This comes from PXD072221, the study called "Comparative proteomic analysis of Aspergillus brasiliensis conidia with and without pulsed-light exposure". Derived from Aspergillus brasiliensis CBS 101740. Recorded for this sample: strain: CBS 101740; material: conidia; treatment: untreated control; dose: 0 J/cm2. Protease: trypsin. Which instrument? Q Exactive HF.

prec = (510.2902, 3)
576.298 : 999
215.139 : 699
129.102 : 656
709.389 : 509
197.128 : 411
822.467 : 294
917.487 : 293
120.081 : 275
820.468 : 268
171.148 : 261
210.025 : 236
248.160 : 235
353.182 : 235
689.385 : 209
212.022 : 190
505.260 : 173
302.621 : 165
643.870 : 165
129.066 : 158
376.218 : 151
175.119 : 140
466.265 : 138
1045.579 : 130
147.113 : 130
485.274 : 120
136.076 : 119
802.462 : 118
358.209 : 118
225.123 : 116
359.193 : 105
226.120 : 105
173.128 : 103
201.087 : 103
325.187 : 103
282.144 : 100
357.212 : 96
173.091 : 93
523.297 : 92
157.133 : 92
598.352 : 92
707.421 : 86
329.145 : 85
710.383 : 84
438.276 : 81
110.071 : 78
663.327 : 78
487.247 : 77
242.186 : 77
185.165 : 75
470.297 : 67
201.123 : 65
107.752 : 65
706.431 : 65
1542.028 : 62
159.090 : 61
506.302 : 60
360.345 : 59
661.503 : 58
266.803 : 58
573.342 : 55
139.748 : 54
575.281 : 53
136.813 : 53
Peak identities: 147.11: y(1); 248.16: y(2); 376.22: y(3); 505.26: y(4); 576.30: y(5); 689.39: y(6); 802.46: y(7); 917.49: y(8); 1045.58: y(9); 523.30: y(9) 2+; 643.87: y(12) 2+; 129.10: y(1)-H2O; 358.21: y(3)-H2O; 359.19: y(3)-NH3; 487.25: y(4)-H2O; 225.12: b(2)-H2O; 282.14: b(3)-H2O; 353.18: b(4)-H2O; 466.27: b(5)-H2O; 709.39: b(7)-H2O; 822.47: b(8)-H2O; 215.14: a(2); 129.07: GA internal; 173.09: AE-CO internal; 201.09: AE internal; 242.19: IK internal; 329.15: AEQ internal; 357.21: IKD internal; 470.30: IKDL internal
Putative peptide: EIGAIKDLIAEQTK 0.99
Modified residues: none | Molecular formula: C67H117N17O23 | Monoisotopic mass: 1527.8508 Da | Precursor mass error: -1.3 ppm | From protein: Coronin (ASPBRDRAFT_665186, A0A1L9UYF9) | Species: Aspergillus brasiliensis | Order not fixed by the main ion series: E1-I2, G3-I5